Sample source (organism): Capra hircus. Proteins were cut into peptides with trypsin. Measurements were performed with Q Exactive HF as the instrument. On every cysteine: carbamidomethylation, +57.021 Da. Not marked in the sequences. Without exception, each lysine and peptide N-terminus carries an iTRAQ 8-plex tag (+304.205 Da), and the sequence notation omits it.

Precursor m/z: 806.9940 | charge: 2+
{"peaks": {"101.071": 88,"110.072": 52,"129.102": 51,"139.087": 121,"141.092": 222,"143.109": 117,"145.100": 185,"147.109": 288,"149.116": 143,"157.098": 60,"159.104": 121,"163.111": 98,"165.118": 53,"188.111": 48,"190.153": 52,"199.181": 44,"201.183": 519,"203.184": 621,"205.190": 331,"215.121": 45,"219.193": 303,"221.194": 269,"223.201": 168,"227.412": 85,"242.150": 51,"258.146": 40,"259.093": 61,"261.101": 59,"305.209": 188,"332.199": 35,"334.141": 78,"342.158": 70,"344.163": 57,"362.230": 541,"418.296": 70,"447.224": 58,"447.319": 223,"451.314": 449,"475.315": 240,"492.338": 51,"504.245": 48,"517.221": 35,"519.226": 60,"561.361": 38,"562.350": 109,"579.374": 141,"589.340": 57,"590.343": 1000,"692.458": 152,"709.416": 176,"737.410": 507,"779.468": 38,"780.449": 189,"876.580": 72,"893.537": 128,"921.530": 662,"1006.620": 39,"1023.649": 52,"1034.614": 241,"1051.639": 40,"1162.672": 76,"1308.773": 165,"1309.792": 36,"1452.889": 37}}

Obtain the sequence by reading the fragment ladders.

The precursor at m/z 806.9940 with charge 2+ has a neutral mass of 1611.973 Da.

Here is the y series, read from the C-terminus and starting from water plus a proton (19.018):
y1 451.314: +432.296 = K(+304.21)
y2 579.374: +128.060 = Q
y3 692.458: +113.084 = L/I
y5 876.580: +184.122 = possibly A + L/I (order not shown)
y6 1023.649: +147.069 = F
Subtract the last y ion from the whole peptide (MH+): 589.33 = possibly E + R, after taking off the terminal +304.21 (order not shown)

Here is the b series, read from the N-terminus and starting from a proton (1.007):
b1 362.230: +361.223 = G with the terminal +304.21
b2 475.315: +113.085 = L/I
b3 590.343: +115.028 = D
b4 737.410: +147.067 = F
b6 921.530: +184.120 = possibly A + L/I (order not shown)
b7 1034.614: +113.084 = L/I
b8 1162.672: +128.058 = Q
(MH+ - H2O) less the final b ion: 432.30 = K(+304.21)

Together the steps give GLDF(184.120 Da)LQK, with each open stretch written as its mass. L is written for L/I.

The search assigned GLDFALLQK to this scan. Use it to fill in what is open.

AL weighs 184.121, for the gap of 184.120.
Its calculated mass is 1611.981 Da, and the precursor gives 1611.973.

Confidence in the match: firm
Fragment assignments: 451.31: y1; 579.37: y2; 692.46: y3; 876.58: y5; 1023.65: y6; 362.23: b1; 475.32: b2; 590.34: b3; 737.41: b4; 921.53: b6; 1034.61: b7; 1162.67: b8; 561.36: y2-H2O; 1006.62: y6-NH3; 447.32: a2; 562.35: a3; 709.42: a4; 893.54: a6; 242.15: int(LQ); 334.14: int(DFA); 447.22: int(LDFA); 101.07: Imm-Q; 305.21: cleaved tag